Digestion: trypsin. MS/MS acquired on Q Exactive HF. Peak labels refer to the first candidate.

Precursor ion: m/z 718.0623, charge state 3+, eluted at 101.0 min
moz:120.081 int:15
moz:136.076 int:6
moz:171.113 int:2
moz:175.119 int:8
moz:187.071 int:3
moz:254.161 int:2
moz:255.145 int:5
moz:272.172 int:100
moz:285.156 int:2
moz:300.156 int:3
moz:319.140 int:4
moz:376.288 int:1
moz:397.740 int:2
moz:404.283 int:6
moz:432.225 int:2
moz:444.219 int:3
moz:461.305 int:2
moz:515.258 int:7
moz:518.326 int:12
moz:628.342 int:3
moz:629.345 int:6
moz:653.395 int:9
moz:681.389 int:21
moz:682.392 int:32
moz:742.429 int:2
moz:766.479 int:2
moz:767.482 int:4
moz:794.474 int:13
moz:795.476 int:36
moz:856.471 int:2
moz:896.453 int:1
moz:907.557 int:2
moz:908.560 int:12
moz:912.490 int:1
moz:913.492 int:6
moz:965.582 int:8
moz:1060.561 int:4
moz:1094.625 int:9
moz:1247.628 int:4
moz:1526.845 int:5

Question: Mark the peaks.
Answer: 175.119: y1, 272.172: y2, 444.219: y4, 515.258: y5, 628.342: y6, 912.490: y9, 404.283: b1, 461.305: b2, 518.326: b3, 681.389: b4, 794.474: b5, 907.557: b6, 254.161: y2-H2O, 255.145: y2-NH3, 376.288: a1, 653.395: a4, 766.479: a5, 171.113: int LG, 187.071: int GE, 285.156: int GNL, 300.156: int LGE, 319.140: int FGN, 432.225: int FGNL, 120.081: immonium F, 136.076: immonium Y

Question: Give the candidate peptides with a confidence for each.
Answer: [TMTpro]-VGGYILGEFGNLIAGDPR
Match confidence: very high
Could also be: nothing close

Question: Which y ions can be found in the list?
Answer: y1, y2, y4, y5, y6 and y9.

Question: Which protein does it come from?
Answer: AP-2 complex subunit alpha-2 (Ap2a2, P18484), residues 498 to 515 (other genes whose proteins hold it: 1).

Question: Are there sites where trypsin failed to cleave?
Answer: No site was missed.